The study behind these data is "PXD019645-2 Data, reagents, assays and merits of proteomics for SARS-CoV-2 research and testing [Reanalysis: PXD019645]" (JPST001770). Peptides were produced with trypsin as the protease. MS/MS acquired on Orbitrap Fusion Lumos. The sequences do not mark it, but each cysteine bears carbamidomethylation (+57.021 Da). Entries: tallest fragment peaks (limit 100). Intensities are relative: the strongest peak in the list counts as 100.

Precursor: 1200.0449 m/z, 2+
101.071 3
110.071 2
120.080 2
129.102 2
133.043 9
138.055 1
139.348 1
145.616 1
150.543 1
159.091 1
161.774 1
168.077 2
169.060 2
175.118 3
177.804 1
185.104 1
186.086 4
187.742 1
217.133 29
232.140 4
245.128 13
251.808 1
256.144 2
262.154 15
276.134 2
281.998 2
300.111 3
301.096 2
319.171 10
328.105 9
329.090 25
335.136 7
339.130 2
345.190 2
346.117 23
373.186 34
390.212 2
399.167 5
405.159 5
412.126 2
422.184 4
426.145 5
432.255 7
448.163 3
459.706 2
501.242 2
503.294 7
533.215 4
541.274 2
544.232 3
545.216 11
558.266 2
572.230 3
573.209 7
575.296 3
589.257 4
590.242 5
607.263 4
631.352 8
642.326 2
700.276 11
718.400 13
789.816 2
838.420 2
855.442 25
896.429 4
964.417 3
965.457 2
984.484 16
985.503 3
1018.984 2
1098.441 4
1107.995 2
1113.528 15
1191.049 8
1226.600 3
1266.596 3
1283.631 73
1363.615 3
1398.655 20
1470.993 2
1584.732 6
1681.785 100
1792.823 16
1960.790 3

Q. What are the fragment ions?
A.
- y1, 175.118
- y2, 232.140
- y3, 319.171
- y4, 432.255
- y5, 503.294
- y6, 631.352
- y8, 855.442
- y9, 984.484
- y10, 1113.528
- y11, 1226.600
- y12, 1283.631
- y12(2+), 642.326
- y13, 1398.655
- y14, 1584.732
- y15, 1681.785
- b2, 186.086
- b3, 346.117
- b5, 590.242
- y8-NH3, 838.420
- y12-NH3, 1266.596
- y16-NH3, 1792.823
- y16-H2O(2+), 896.429
- y18-NH3(2+), 1018.984
- b2-H2O, 168.077
- b2-NH3, 169.060
- b3-H2O, 328.105
- b3-NH3, 329.090
- b4-NH3, 426.145
- b5-H2O, 572.230
- b5-NH3, 573.209
- b6-H2O, 700.276
- b9-H2O, 1098.441
- a1, 101.071
- precursor-H2O(2+), 1191.049
- internal PF-CO, 217.133
- internal PF, 245.128
- internal FQ, 276.134
- internal PFQ, 373.186
- internal PWD, 399.167
- internal CPF, 405.159
- internal CPFQ, 533.215
- H immonium, 110.071
- F immonium, 120.080
- C(cam) immonium, 133.043
- W immonium, 159.091

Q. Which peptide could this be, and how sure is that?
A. QGCPFQPWDGLEEHSQALSGR 99%

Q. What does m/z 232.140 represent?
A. You are looking at y2 at m/z 232.140, which corresponds to the last 2 residues (GR), charge 1+.

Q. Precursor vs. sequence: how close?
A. The error is -0.3 ppm, given a calculated m/z of 1200.0453.